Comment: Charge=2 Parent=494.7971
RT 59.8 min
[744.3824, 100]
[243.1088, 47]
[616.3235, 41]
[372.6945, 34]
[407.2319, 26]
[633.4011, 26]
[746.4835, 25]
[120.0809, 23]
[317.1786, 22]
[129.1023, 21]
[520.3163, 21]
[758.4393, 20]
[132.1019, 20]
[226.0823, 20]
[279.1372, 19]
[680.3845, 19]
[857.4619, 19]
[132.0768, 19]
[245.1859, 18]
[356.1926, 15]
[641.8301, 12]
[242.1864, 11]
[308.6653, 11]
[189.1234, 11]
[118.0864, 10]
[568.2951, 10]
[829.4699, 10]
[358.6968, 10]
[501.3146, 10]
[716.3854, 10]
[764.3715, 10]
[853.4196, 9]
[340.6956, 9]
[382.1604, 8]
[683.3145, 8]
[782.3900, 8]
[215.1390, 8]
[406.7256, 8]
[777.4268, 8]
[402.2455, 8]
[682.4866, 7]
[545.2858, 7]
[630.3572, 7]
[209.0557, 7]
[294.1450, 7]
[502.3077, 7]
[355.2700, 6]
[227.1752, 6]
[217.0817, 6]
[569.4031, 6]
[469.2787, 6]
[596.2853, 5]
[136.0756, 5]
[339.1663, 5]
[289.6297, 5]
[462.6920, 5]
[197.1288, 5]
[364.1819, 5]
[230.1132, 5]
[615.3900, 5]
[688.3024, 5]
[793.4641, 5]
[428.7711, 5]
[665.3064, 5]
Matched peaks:
y1 132.1019
y2 279.1372
y3 407.2319
y4 520.3163
y5 633.4011
y6 746.4835
b2 243.1088
b3 356.1926
b4 469.2787
y2-CH4SO 215.1390
y4-H2O 502.3077
y5-CH4SO 569.4031
y6-CH4SO 682.4866
b2-NH3 226.0823
b3-NH3 339.1663
internal LLK 355.2700
Proposed peptide: NQILLKM[+15.9949]I, probability 0.99
Formula: C44H81N11O12S
Calculated mass: 987.5787 Da
Bonds covered: 6 of 7
Protein's organism: Homo sapiens
Observed mass: 987.580 Da

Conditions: Origin (species): Homo sapiens. Take into account that no protease digestion was applied to these peptides. The instrument in this experiment was Orbitrap Fusion Lumos; ions were fragmented by HCD.